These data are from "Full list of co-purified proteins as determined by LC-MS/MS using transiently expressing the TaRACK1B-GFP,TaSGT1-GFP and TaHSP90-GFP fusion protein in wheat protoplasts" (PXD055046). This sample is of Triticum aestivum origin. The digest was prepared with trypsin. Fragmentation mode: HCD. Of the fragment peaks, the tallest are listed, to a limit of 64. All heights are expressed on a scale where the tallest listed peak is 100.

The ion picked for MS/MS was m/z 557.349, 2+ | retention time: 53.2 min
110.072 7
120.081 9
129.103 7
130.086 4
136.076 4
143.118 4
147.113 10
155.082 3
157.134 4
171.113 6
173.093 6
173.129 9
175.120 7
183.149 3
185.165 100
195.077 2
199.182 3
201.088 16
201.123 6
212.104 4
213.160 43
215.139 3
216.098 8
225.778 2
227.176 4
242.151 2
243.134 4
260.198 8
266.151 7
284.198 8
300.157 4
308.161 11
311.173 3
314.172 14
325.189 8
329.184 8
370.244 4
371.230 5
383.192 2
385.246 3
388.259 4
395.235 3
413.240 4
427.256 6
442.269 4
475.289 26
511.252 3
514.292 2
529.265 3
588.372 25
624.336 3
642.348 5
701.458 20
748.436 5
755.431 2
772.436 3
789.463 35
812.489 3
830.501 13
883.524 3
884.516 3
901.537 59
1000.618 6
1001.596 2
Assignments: {"y1 +K": 147.11, "y2 +L": 260.20, "y3 +Q": 388.26, "y4 +S": 475.29, "y5 +L": 588.37, "y6 +I": 701.46, "y7 +E": 830.50, "y8 +A": 901.54, "b2 +LV": 213.16, "b3 +A": 284.20, "b4 +E": 413.24, "y1-H2O": 129.10, "y1-NH3": 130.09, "y3-H2O": 370.24, "y3-NH3": 371.23, "y7-H2O": 812.49, "y8-H2O": 883.52, "y8-NH3": 884.52, "y8-H2O++": 442.27, "a2": 185.17, "a4": 385.25, "internal VA-CO": 143.12, "internal VA": 171.11, "internal AE-CO": 173.09, "internal LS-CO": 173.13, "internal IL-CO": 199.18, "internal AE": 201.09, "internal LS": 201.12, "internal EI-CO": 215.14, "internal SQ": 216.10, "internal IL": 227.18, "internal QL": 242.15, "internal EI": 243.13, "internal VAE": 300.16, "internal LSQ-H2O": 311.17, "internal AEI": 314.17, "internal LSQ": 329.18, "internal AEIL": 427.26}
Top candidate: LVAEILSQLK (high)
Mods: none
Theoretical neutral mass: 1112.6805 Da
Bond coverage: 8 of 9
Observed mass: 1112.683 Da
Order not shown by the fragments: L1-V2